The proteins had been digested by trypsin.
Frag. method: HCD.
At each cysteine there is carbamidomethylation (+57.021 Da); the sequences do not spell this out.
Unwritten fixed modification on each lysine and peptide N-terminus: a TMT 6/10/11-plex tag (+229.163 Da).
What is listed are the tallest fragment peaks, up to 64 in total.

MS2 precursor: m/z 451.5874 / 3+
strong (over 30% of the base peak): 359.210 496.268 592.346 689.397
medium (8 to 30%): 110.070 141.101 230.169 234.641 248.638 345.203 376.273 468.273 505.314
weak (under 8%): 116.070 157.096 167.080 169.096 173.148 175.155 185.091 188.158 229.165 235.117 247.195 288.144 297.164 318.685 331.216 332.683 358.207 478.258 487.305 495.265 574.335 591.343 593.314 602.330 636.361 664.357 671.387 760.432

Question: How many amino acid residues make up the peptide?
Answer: Residue count: 8.

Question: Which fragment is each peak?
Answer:
b2 496.268
y3 592.346
y4 689.397
b1 359.210
a2 468.273
whole tag 230.169
y2 505.314
y1 376.273
b2++ 248.638
internal PA-CO 141.101
imm. H 110.070
y4++ 345.203
a1 331.216
b3++ 297.164
internal PS-CO 157.096
a4 636.361
b4 664.357
b3 593.314
internal PA 169.096
internal PS 185.091
y3-H2O 574.335
y5 760.432
b4++ 332.683
y2-H2O 487.305
internal PS-H2O 167.080
internal HP 235.117
b2-H2O 478.258
y4-H2O 671.387

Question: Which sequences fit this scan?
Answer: EHPAPSEK (secure, 99%)